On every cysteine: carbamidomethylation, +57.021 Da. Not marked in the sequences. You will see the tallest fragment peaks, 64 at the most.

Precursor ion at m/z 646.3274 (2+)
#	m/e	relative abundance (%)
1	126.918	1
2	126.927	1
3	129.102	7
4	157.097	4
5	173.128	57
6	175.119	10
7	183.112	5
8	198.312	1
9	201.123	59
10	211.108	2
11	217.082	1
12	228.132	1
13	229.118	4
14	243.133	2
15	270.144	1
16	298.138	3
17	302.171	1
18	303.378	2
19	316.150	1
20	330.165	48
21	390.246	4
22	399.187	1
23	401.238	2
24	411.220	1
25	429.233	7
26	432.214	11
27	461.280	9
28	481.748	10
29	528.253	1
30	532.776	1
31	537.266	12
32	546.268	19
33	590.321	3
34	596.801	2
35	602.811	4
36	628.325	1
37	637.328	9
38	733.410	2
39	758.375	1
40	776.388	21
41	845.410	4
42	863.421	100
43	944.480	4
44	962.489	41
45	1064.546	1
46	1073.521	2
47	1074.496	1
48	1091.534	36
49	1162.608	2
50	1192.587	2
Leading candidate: SLEVSEGEASKR, very high, 99%
Calculated mass: 1290.6416 Da
Mass error: -1.0 ppm
Bond coverage: 9 of 11
Source protein: Tropomyosin isoforms a/b/d/f (lev-11, A0A2B4T0Y9)
Taxon: Stylophora pistillata
Order taken from the database: E6-G7, S10-K11
Peak labels: y8 (863.42), b2 (201.12), a2 (173.13), b3 (330.17), y9 (962.49), y10 (1091.53), y7 (776.39), y10++ (546.27), y10-H2O++ (537.27), y8++ (432.21), y9++ (481.75), y1 (175.12), precursor-H2O++ (637.33), y4 (461.28), b4 (429.23), b2-H2O (183.11), y9-H2O (944.48), y8-H2O (845.41), y11++ (602.81), y3 (390.25), internal EV (229.12), y5 (590.32), internal EVS-H2O (298.14), y10-H2O (1073.52), internal EV-H2O (211.11), internal LE (243.13), a4 (401.24), y10-NH3 (1074.50), internal SE (217.08), internal EVS (316.15), b4-H2O (411.22), y7-H2O (758.38), a3 (302.17)

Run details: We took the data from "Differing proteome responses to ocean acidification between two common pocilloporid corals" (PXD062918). The sample was taken from Stylophora pistillata. The study asks how two pocilloporid corals, Stylophora pistillata and Pocillopora damicornis, adjust their proteomes to ocean acidification. Colonies were kept for about two months in seawater at control (~480 ppm), moderate (~940 ppm) or high (~2800 ppm) pCO2, and whole-body tissue was analysed by label-free quantitative proteomics with three or more replicates per species and treatment. Experimental condition: material: whole body tissue; treatment: seawater pCO2 ~940 ppm; time: 62 days; medium: seawater at 28 C; method: Q Exactive HF, label-free. Cleavage enzyme: trypsin. Fragmentation technique: HCD.